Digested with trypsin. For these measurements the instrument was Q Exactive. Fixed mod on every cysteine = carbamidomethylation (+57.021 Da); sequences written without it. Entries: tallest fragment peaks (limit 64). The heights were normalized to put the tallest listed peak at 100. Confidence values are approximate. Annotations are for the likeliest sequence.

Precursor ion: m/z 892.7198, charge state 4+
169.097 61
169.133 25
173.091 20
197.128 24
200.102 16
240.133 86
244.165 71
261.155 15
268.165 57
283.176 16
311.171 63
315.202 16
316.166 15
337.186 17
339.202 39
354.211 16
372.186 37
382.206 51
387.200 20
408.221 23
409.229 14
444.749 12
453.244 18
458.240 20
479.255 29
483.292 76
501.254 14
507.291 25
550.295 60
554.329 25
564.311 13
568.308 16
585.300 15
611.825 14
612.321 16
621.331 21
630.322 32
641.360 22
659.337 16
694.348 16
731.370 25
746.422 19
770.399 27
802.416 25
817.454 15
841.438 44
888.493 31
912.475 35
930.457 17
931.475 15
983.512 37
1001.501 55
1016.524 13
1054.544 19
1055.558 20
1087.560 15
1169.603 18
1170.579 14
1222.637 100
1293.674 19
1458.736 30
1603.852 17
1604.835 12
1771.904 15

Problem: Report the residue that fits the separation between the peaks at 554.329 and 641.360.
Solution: Gap 87.031: serine (S), residue mass 87.032.

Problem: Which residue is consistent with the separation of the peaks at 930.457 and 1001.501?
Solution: gap=71.044; residue=alanine (A); residue mass=71.037

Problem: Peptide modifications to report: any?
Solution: Modifications to report: none.

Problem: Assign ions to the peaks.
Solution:
169.10 int(AP)
169.13 int(PV-CO)
173.09 b(2)
197.13 int(PV)
200.10 int(AQ)
240.13 int(APA)
244.17 y(2)
268.17 int(APV)
311.17 int(AAPA)
315.20 y(3)
316.17 int(PAF)
337.19 int(APAP)
339.20 int(AAPV)
372.19 b(4)
382.21 int(PAAAA)
387.20 int(APAF)
408.22 int(PAPAA)
453.24 int(PAAAAA)
458.24 int(PAFAA)
483.29 y(5)
507.29 int(PVAAPA)
550.30 b(6)-H2O
554.33 y(6)
568.31 b(6)
611.83 y(14)++
612.32 y(14)++ 13C
630.32 int(PVYAQA)
641.36 y(7)
731.37 b(7)
770.40 y(8)
802.42 b(8)
841.44 y(9)
912.48 y(10)
930.46 b(9)
983.51 y(11)
1001.50 b(10)
1054.54 y(12)
1055.56 y(25)++
1169.60 b(12)
1222.64 y(14)
1293.67 y(15)
1458.74 b(15)
1603.85 y(19)

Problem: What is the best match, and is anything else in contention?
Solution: {"TAAQPVYAQAPAFAAPVAAPAPAAAAPAAAAAESAPAAPK": "almost certain, 99%"}

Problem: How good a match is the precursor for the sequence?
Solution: The m/z should be 892.7203 in theory, so the error is -0.6 ppm.

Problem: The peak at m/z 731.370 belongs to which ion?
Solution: m/z 731.370 represents b(7), namely the first 7 residues (TAAQPVY), charge 1+.